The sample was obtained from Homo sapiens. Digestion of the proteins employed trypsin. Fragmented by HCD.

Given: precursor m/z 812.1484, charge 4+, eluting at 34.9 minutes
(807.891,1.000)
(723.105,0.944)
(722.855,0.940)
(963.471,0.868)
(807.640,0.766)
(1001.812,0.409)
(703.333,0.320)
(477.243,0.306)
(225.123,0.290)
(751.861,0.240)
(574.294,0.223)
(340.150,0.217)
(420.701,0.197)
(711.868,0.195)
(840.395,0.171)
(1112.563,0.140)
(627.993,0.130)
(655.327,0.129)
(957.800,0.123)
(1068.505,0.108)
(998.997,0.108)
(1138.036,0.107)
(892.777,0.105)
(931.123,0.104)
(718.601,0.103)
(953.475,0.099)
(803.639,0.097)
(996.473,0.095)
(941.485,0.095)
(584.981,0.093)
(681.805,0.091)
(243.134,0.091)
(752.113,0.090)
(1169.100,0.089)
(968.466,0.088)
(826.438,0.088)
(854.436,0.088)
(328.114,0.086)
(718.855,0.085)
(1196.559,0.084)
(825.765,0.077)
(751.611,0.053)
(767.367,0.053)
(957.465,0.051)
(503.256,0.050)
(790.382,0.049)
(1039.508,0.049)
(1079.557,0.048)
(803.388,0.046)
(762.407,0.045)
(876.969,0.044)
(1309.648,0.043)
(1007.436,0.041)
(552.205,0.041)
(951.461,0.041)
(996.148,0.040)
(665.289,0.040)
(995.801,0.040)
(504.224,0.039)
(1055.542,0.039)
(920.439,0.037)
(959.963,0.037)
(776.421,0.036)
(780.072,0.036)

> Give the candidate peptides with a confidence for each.
ELDPDDSHLNLDETTKLLQDLHEAQAER, firm

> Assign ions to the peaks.
503.256	y4
574.294	y5
703.333	y6
840.395	y7
420.701	y7++
953.475	y8
477.243	y8++
1068.505	y9
1196.559	y10
1309.648	y11
655.327	y11++
711.868	y12++
826.438	y14++
876.969	y15++
584.981	y15+++
941.485	y16++
627.993	y16+++
998.997	y17++
1055.542	y18++
1112.563	y19++
1169.100	y20++
854.436	y22+++
892.777	y23+++
931.123	y24+++
963.471	y25+++
722.855	y25++++
1001.812	y26+++
751.611	y26++++
1039.508	y27+++
243.134	b2
957.800	b25+++
225.123	b2-H2O
340.150	b3-H2O
959.963	b17-H2O++
1138.036	b20-H2O++
807.640	precursor-H2O++++
807.891	precursor-NH3++++
328.114	internal-DPD
552.205	internal-PDDSH
665.289	internal-PDDSHL
723.105	y25++++ 13C